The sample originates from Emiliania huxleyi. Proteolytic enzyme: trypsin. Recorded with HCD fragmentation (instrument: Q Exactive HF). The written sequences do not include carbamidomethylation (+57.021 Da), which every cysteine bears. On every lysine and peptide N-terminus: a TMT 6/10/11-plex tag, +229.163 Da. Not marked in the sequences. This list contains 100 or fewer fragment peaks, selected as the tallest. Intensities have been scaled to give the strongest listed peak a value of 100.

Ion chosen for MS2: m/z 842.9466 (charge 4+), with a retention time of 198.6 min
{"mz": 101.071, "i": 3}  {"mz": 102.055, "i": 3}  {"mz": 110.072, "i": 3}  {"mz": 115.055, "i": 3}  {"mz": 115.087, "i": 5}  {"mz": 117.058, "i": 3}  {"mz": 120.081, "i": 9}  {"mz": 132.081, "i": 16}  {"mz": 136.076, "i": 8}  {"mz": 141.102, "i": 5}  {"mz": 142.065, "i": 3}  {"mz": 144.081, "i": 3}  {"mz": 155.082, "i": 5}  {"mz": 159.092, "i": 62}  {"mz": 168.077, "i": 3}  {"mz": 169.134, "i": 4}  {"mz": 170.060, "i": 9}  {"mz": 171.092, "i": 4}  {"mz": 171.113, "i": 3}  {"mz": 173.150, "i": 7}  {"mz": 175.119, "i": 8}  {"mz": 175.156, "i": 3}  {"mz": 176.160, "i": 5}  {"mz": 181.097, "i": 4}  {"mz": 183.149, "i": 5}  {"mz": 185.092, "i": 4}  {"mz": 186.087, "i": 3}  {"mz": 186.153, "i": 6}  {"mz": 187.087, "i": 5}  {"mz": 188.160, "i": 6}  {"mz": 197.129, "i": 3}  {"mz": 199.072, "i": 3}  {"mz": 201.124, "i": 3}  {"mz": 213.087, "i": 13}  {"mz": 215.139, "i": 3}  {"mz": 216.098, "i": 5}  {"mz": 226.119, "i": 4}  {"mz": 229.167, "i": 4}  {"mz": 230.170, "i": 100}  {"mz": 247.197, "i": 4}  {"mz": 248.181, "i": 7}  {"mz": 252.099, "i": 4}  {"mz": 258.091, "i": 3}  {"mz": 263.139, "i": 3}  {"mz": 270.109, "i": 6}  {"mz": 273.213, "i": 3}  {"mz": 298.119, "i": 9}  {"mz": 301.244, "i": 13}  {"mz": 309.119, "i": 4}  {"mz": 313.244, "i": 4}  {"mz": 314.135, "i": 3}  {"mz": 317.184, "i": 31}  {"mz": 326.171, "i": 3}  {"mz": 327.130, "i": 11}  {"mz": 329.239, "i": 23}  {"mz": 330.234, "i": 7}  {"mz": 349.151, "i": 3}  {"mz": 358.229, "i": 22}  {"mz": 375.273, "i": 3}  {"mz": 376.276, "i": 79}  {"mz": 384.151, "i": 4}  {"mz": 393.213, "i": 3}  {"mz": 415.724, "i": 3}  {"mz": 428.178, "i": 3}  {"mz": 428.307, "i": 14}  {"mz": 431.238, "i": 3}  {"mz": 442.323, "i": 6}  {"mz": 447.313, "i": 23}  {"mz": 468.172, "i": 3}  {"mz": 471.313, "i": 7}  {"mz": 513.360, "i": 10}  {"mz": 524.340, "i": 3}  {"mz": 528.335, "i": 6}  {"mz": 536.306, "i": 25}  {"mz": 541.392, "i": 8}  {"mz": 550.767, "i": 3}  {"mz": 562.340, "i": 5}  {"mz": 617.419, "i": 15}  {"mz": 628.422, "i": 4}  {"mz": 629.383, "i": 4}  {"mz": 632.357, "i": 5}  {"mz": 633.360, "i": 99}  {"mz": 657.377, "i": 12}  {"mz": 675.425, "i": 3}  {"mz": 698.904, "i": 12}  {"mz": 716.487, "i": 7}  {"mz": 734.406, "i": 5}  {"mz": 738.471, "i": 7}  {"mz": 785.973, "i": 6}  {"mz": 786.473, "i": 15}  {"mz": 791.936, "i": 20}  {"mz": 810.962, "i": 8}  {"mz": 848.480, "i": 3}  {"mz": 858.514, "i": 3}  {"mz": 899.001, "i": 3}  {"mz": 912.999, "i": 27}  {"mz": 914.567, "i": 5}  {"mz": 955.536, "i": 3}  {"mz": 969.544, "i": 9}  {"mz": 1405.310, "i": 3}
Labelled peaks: 230.170: tag ion, 633.360: y_3, 376.276: y_1, 159.092: imm. W, 317.184: y_3++, 912.999: b_15++, 536.306: y_2, 329.239: b_1, 791.936: b_13++, 428.307: b_2, 213.087: int(PD), 301.244: a_1, 698.904: b_11++, 327.130: int(PDN), 969.544: b_16++, 541.392: b_3, 270.109: int(GPD), 734.406: y_4, 216.098: int(NT), 155.082: int(GP), 185.092: int(PD-CO), 384.151: int(GPDN), 628.422: b_4, 101.071: imm. Q, 415.724: y_5-H2O++, 326.171: int(PLD), 186.087: int(QG), 258.091: int(PC), 848.480: b_14++, 550.767: y_8-NH3++, 102.055: imm. E, 201.124: int(LS), 858.514: b_6, 428.178: int(PDNT)
Hits:
  VVLSTEGRPLDADIELWQGPDNTPCK [firm]
PTMs: only the fixed ones
Calculated monoisotopic mass: 3367.7488 Da
Explained intensity: 61%
Bond coverage: 14 of 25
Neutral mass: 3367.757 Da